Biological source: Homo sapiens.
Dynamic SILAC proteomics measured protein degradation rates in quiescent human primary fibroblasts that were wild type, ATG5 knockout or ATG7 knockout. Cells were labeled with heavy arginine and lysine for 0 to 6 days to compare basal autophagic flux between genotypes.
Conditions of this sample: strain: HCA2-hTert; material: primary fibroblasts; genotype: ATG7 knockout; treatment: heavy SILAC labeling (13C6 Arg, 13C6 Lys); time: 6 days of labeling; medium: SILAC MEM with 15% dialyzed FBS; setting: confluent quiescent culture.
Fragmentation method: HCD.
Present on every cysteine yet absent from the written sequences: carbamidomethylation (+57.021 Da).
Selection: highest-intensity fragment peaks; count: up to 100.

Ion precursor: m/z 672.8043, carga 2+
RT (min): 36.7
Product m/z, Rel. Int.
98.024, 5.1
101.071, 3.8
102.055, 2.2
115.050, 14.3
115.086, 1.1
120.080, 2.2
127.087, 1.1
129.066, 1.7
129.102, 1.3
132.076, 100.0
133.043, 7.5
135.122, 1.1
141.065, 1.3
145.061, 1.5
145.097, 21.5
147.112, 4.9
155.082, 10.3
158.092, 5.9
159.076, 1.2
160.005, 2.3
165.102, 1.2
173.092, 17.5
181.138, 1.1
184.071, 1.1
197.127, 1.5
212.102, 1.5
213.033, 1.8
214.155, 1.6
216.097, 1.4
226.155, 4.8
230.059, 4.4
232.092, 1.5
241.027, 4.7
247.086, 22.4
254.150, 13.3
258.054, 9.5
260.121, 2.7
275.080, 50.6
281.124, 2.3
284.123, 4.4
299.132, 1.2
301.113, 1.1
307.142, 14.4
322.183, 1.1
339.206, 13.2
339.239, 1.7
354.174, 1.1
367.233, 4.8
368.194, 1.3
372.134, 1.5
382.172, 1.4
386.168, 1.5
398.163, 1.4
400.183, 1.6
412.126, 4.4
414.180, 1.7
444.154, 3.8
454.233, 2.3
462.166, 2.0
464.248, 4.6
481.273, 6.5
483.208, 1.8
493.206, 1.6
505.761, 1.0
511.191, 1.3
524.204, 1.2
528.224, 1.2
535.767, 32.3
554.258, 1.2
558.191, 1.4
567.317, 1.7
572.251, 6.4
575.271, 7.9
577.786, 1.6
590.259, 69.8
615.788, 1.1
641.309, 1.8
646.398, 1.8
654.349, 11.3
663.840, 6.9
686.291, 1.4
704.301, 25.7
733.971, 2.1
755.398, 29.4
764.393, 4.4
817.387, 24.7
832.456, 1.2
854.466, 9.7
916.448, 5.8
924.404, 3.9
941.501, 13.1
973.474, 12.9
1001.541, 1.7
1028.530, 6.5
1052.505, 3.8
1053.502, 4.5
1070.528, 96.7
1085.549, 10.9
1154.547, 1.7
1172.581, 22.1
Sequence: NCPGVINPGECK
Probability correct: 0.99
Runners-up: none in contention
Formula: C54H89N17O19S2 | Calculated monoisotopic mass: 1343.5962 Da | Precursor mass error: -1.6 ppm | Intensity explained: 54% | Bond coverage: 10 of 11 | From protein: Succinate--CoA ligase [ADP/GDP-forming] subunit alpha, mitochondrial (SUCLG1, P53597) | Location: 171-182 | Neutral mass: 1343.594 Da | Residues the ladder does not order: G9-E10
Fragment matches: 147.112 y1, 307.142 y2, 493.206 y4, 590.259 y5, 704.301 y6, 817.387 y7, 916.448 y8, 973.474 y9, 1070.528 y10, 535.767 y10^2, 615.788 y11^2, 275.080 b2, 372.134 b3, 528.224 b5, 641.309 b6, 129.102 y1-H2O, 572.251 y5-H2O, 686.291 y6-H2O, 1053.502 y10-NH3, 258.054 b2-NH3, 412.126 b4-NH3, 511.191 b5-NH3, 247.086 a2, 127.087 PG-CO internal, 155.082 PG internal, 212.102 NP internal, 254.150 PGV internal, 284.123 PGE internal, 367.233 PGVI internal, 398.163 NPGE internal, 414.180 CPGV internal, 444.154 PGEC internal, 481.273 PGVIN internal, 102.055 Imm-E, 133.043 Imm-C(cam)